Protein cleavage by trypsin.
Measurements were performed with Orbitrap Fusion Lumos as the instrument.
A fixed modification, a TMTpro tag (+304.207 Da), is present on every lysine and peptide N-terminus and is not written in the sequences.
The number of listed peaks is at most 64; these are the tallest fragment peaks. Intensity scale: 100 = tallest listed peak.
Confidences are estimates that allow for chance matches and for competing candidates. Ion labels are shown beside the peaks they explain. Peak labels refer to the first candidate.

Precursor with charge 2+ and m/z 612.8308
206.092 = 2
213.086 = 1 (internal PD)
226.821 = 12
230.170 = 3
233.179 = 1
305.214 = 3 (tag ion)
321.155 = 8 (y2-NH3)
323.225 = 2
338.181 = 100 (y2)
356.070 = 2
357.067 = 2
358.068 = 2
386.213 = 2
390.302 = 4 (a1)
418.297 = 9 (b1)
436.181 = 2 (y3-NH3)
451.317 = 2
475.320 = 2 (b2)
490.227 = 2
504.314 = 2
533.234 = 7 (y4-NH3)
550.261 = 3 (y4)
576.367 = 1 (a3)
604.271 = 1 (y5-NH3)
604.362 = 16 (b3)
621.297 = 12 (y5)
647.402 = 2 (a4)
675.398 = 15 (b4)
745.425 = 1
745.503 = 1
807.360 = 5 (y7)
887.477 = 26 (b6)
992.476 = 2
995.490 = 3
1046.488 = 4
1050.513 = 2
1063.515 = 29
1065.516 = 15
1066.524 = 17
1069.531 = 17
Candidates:
1. LGEAPDYR (98%)
Modified residues: only the fixed ones; Elemental formula: C48[13C]7H86N12[15N]2O17; Mass error: -0.0 ppm; Cleavages seen: 5 of 7; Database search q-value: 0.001; Observed mass: 1223.647 Da; Residues whose order the peaks leave open: P5-D6, Y7-R8